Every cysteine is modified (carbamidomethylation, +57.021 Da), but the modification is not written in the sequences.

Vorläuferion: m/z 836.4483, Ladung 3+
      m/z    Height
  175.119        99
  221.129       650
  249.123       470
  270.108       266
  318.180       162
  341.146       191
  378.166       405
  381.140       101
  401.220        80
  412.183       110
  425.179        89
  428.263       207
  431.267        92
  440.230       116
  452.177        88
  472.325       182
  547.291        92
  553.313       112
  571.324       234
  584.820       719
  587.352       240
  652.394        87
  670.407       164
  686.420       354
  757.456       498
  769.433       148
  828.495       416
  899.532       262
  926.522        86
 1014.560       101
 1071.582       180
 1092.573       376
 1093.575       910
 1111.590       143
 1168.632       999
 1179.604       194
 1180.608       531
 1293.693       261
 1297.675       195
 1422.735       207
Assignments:
y1 175.119
int PGD 270.108
int PGDA 341.146
int TWL 401.220
int PGDAA 412.183
b4-H2O 440.230
y4 472.325
b5-H2O 553.313
b5 571.324
y12++ 584.820
y5 587.352
y6 686.420
y7 757.456
y8 828.495
y9 899.532
y10 1014.560
y11 1071.582
b10-H2O 1093.575
b10 1111.590
y12 1168.632
y13 1297.675
Possible identities: {"AVTWLVQQQGVEPGDAAAVDALLR": "secure"}
Precursor error: +2.0 ppm | Intensity explained: 59% | Cleavages seen: 13 of 23 | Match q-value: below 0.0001 | Precursor neutral mass: 2506.323 Da | Stretches of unproven order: A1-L5, V6-G10, A21-L23

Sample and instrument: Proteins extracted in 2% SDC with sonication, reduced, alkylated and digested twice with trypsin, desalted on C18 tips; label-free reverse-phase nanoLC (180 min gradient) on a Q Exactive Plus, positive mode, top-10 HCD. Sample conditions: organism: Synechococcus; treatment: cyanophage infection. The proteins were cleaved with trypsin. Peptides were fragmented with HCD.